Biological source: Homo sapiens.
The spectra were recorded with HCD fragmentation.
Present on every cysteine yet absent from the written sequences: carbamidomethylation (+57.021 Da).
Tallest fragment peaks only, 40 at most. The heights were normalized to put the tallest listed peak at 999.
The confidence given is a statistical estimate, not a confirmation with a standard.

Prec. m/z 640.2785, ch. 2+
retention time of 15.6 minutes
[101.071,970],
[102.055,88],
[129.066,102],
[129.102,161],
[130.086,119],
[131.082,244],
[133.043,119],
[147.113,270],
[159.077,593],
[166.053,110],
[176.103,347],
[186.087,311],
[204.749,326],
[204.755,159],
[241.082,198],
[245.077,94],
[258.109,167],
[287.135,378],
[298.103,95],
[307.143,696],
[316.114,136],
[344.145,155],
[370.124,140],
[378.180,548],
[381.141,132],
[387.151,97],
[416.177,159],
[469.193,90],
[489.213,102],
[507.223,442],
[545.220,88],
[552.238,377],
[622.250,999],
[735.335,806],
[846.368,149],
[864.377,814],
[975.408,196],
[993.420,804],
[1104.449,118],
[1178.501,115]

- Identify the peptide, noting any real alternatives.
  TGQEEIDEACK [99%]

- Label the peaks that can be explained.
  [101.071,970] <Q immonium>,
[102.055,88] <E immonium>,
[129.066,102] <unassigned>,
[129.102,161] <y1-H2O+>,
[130.086,119] <y1-NH3+>,
[131.082,244] <a2+>,
[133.043,119] <C(cam) immonium>,
[147.113,270] <y1+>,
[159.077,593] <b2+>,
[166.053,110] <unassigned>,
[176.103,347] <unassigned>,
[186.087,311] <int GQ>,
[204.749,326] <unassigned>,
[204.755,159] <unassigned>,
[241.082,198] <unassigned>,
[245.077,94] <int DE>,
[258.109,167] <int QE>,
[287.135,378] <b3+>,
[298.103,95] <int DEA-H2O>,
[307.143,696] <y2+>,
[316.114,136] <int DEA>,
[344.145,155] <unassigned>,
[370.124,140] <unassigned>,
[378.180,548] <y3+>,
[381.141,132] <unassigned>,
[387.151,97] <int QEE>,
[416.177,159] <b4+>,
[469.193,90] <unassigned>,
[489.213,102] <y4-H2O+>,
[507.223,442] <y4+>,
[545.220,88] <b5+>,
[552.238,377] <y9-H2O++>,
[622.250,999] <y5+>,
[735.335,806] <y6+>,
[846.368,149] <y7-H2O+>,
[864.377,814] <y7+>,
[975.408,196] <y8-H2O+>,
[993.420,804] <y8+>,
[1104.449,118] <y9-NH3+>,
[1178.501,115] <y10+>

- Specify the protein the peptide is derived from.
  ATP-dependent RNA helicase DHX15 (DHX15, O43143), residues 357 to 367.